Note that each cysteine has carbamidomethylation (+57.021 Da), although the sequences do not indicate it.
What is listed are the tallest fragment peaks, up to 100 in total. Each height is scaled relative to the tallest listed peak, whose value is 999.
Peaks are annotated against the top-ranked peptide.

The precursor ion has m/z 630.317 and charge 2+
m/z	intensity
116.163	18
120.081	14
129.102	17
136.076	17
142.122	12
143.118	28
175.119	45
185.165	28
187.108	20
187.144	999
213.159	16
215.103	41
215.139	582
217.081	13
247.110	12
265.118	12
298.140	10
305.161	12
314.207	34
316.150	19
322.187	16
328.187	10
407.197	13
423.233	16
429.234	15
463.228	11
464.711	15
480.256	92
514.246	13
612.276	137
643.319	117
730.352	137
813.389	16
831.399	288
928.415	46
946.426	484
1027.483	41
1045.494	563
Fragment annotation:
| m/z | ion |
|---|---|
| 175.119 | y1 |
| 322.187 | y2 |
| 423.233 | y3 |
| 480.256 | y4 |
| 643.319 | y5 |
| 730.352 | y6 |
| 831.399 | y7 |
| 946.426 | y8 |
| 1045.494 | y9 |
| 215.139 | b2 |
| 314.207 | b3 |
| 429.234 | b4 |
| 305.161 | y2-NH3 |
| 463.228 | y4-NH3 |
| 813.389 | y7-H2O |
| 407.197 | y7-H2O^2 |
| 928.415 | y8-H2O |
| 464.711 | y8-H2O^2 |
| 1027.483 | y9-H2O |
| 514.246 | y9-H2O^2 |
| 187.144 | a2 |
| 185.165 | internal LV-CO |
| 187.108 | internal VD-CO |
| 213.159 | internal LV |
| 215.103 | internal VD |
| 217.081 | internal DT |
| 298.140 | internal VDT-H2O |
| 316.150 | internal VDT |
| 328.187 | internal LVD |
| 120.081 | immonium F |
| 136.076 | immonium Y |
Best hit: TLVDTSYGTFR (99%)
Modified residues: none | Calculated mass: 1258.6194 Da | Bonds covered: 9 of 10 | Source protein: threonine synthase (A0A0F7SNC4) | Location: 996-1006 | Species: Phaffia rhodozyma | Measured neutral mass: 1258.619 Da | Residues the ladder does not order: T1-L2

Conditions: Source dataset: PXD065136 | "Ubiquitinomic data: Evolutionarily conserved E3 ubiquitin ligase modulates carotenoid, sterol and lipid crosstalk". Sample source (organism): Phaffia rhodozyma. The sample: strain: CBS 6938; material: cells; time: 12 h culture; extract: K-ε-GG ubiquitin remnant peptide enrichment. The protease used was trypsin. Run on Q Exactive HF-X, fragmented with HCD.